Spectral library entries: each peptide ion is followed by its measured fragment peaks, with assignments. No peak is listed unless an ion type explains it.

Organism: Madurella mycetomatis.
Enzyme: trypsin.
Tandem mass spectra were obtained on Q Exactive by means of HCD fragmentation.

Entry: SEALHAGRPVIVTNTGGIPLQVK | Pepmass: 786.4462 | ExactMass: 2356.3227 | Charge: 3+
m/z|Intensity (%)|Annotation
147.1123|25.8|y(1)
183.1491|29.2|internal IP-CO
189.0870|18.9|a(2)
197.1283|12.1|internal PV
200.1392|31.4|internal QV-CO
211.1441|31.2|internal IP
216.0993|14.8|internal TN
217.0817|64.4|b(2)
228.1342|33.8|internal QV
242.1511|12.9|internal LQ
246.1804|27.8|y(2)
288.1184|57.1|b(3)
339.2024|79.2|internal PLQ
356.2296|15.9|y(3)-H2O
357.2120|12.6|y(3)-NH3
374.2400|12.4|y(3)
438.2714|20.0|internal PLQV
509.7762|23.9|b(10)^2+
510.2705|39.3|a(5)
538.2685|11.8|b(5)
566.3160|22.6|b(11)^2+
584.3769|100.0|y(5)
609.2960|12.9|b(6)
615.8496|12.8|b(12)^2+
723.3991|16.5|b(14)^2+
811.4969|12.1|y(8)
812.5029|12.6|y(8) iso1
822.4249|14.6|b(8)
830.9457|23.6|b(17)^2+
831.4460|29.1|b(17)^2+ iso1
970.5559|11.3|y(19)-NH3^2+
1018.5512|16.4|b(10)
1026.5970|16.1|y(10)
1131.6368|17.4|b(11)
1208.7195|11.2|y(12)-H2O
1660.8904|16.3|b(17)
Confidence: high, 99%

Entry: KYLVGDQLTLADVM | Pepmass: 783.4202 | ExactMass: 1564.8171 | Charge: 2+
m/z|Intensity (%)|Annotation
150.0585|50.3|y(1)
249.1250|65.2|y(2)
300.1552|52.5|internal LAD
301.1140|38.5|internal GDQ
385.2074|14.9|internal LVGD
400.1819|15.8|internal VGDQ
401.2022|18.4|internal TLAD
405.2507|40.3|b(3)
414.1984|23.6|internal GDQL
476.3223|20.0|a(4)
504.3169|69.7|b(4)
509.7817|25.9|b(9)^2+
676.3666|52.2|b(6)
786.4174|15.8|b(7)-H2O
787.4026|21.8|b(7)-NH3
804.4268|89.5|b(7)
872.4607|21.5|y(8)-H2O
889.5091|36.0|a(8)
917.5150|58.5|b(8)
1000.5498|100.0|b(9)-H2O
1018.5569|83.9|b(9)
1131.6338|34.7|b(10)
1317.7134|59.0|b(12)
Confidence: fairly high, 90%

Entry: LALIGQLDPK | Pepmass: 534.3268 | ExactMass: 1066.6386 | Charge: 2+
m/z|Intensity (%)|Annotation
147.1126|21.3|y(1)
157.1335|38.4|a(2)
185.1287|46.5|b(2)
226.1548|10.2|y(2)-H2O
244.1652|100.0|y(2)
298.2126|10.6|b(3)
299.1707|13.4|internal IGQ
414.1976|10.9|internal GQLD
472.2798|7.6|y(4)
657.3595|31.7|y(6)
770.4399|14.4|y(7)
883.5308|6.0|y(8)
Confidence: high, 99%

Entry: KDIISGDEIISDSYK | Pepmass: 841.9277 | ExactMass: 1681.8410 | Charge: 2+
m/z|Intensity (%)|Annotation
147.1129|28.0|y(1)
201.1231|21.0|internal IS
203.0667|9.5|internal SD
226.1185|47.9|b(2)-H2O
227.1027|28.2|b(2)-NH3
229.1183|14.4|internal DI
244.1289|73.5|b(2)
245.0768|10.7|internal DE
260.0873|10.5|internal SGD
290.0977|12.4|internal SDS
302.0987|14.0|internal GDE
310.1768|25.1|y(2)
329.2183|17.2|a(3)
339.2029|38.5|b(3)-H2O
340.1827|13.9|b(3)-NH3
357.2132|80.9|b(3)
358.1614|9.9|internal DEI
389.1305|35.0|internal SGDE
397.2077|52.7|y(3)
415.1820|14.0|internal GDEI
442.3020|45.4|a(4)
470.2971|23.6|b(4)
512.2363|26.3|y(4)
581.2535|10.0|y(5)-H2O
599.2672|100.0|y(5)
712.3519|57.4|y(6)
729.3809|9.4|b(7)
825.4355|16.0|y(7)
858.4204|19.3|b(8)
954.4838|20.8|y(8)
971.5056|24.9|b(9)
1069.4963|9.5|y(9)
1126.5292|33.3|y(10)
1195.5481|11.9|y(11)-H2O
1213.5582|84.0|y(11)
1326.6534|30.9|y(12)
1439.7266|9.2|y(13)
1440.7340|10.0|y(13) iso1
1554.7651|8.6|y(14)
Confidence: high, 99%

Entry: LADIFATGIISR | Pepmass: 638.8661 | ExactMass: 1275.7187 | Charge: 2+
m/z|Intensity (%)|Annotation
157.1337|22.8|a(2)
158.0923|6.6|y(1)-NH3
171.1133|4.3|internal GI
175.1189|26.6|y(1)
185.1287|33.3|b(2)
191.1180|12.6|internal FA-CO
201.1234|33.8|internal IS
219.1128|9.1|internal FA
229.1180|9.2|internal DI
233.1648|11.0|internal IF-CO
245.1248|10.1|y(2)-NH3
261.1605|6.7|internal IF
262.1519|9.7|y(2)
272.1608|10.1|a(3)
300.1550|86.2|b(3)
343.1978|6.5|internal ATGI
358.2080|7.3|y(3)-NH3
375.2352|7.6|y(3)
376.1869|4.7|internal DIF
377.1841|6.2|internal FATG
385.2447|9.2|internal TGII
447.2235|5.2|internal ADIF
488.3211|3.7|y(4)
545.3397|22.9|y(5)
646.3867|42.8|y(6)
699.4127|5.2|y(7)-H2O
717.4246|63.9|y(7)
846.4817|10.6|y(8)-H2O
847.4731|6.9|y(8)-NH3
864.4930|100.0|y(8)
977.5776|15.5|y(9)
1092.6042|28.6|y(10)
1163.6522|3.7|y(11)
1164.6492|4.6|y(11) iso1
Confidence: high, 99%